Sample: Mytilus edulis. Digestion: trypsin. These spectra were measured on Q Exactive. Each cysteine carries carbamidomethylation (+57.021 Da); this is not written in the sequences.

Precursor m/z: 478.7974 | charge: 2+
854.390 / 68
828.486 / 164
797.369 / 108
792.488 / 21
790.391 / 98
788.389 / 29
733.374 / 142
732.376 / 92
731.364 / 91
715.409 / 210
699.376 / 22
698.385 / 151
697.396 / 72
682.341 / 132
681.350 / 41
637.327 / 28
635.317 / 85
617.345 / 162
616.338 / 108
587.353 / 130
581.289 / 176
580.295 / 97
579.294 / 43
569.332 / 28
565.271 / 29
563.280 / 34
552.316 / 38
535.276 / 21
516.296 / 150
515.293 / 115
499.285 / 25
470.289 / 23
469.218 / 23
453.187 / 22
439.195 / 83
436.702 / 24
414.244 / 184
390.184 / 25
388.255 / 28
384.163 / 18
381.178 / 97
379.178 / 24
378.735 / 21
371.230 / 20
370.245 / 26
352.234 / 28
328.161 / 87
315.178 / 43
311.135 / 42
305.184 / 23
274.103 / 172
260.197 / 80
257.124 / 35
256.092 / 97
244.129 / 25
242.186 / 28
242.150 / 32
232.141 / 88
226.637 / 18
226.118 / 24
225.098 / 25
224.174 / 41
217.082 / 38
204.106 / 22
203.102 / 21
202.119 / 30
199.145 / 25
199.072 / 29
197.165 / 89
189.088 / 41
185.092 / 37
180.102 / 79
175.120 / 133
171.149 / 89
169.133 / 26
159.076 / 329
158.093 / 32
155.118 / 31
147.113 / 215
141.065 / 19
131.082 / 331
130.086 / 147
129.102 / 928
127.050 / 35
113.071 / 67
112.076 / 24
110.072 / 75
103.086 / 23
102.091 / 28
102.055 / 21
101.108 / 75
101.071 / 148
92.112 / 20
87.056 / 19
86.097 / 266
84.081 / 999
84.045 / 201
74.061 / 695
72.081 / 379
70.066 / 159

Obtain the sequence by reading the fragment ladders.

Converting the precursor at m/z 478.7974 (2+) to neutral mass gives 955.580 Da.

y series, C-terminal residue first, counted from water plus a proton (19.018):
y1 147.113: +128.095 = K
y2 260.197: +113.084 = L/I
y3 388.255: +128.058 = Q
y5 587.353: +199.098 = maybe A + Q; order not shown
y6 715.409: +128.056 = Q
y7 828.486: +113.077 = L/I
Delta (MH+ - last y): 128.10 = K

Stepping through the b ions from the N-terminus, beginning from a proton (1.007):
b2 242.186: +241.179 = maybe K + L/I; order not shown
b3 370.245: +128.059 = Q
b5 569.332: +199.087 = maybe A + Q; order not shown
b6 697.396: +128.064 = Q
The last b ion falls 241.18 short of MH+ minus water, which corresponds to maybe K + L/I; order not shown

Putting the steps together: KLQ[199.087]QLK. This is not a full sequence. Leu and Ile weigh the same, so both are written L.

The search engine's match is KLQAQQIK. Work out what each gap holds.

- AQ: calculated 199.096, observed 199.087
The whole peptide comes to 955.581 Da, against 955.580 measured.

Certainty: near certain, 99%
Fragment matches:
- 84.081: imm(K-NH3)
- 129.102: y1-H2O+
- 86.097: imm(L/I)
- 147.113: y1+
- 715.409: y6+
- 84.045: imm(Q-NH3)
- 828.486: y7+
- 698.385: y6-NH3+
- 101.071: imm(Q)
- 130.086: y1-NH3+
- 587.353: y5+
- 260.197: y2+
- 101.108: a1+
- 697.396: b6+
- 224.174: b2-H2O+
- 552.316: b5-NH3+
- 352.234: b3-H2O+
- 388.255: y3+
- 242.186: b2+
- 569.332: b5+
- 370.245: b3+
- 499.285: y4-NH3+
- 470.289: precursor-NH3++
- 371.230: y3-NH3+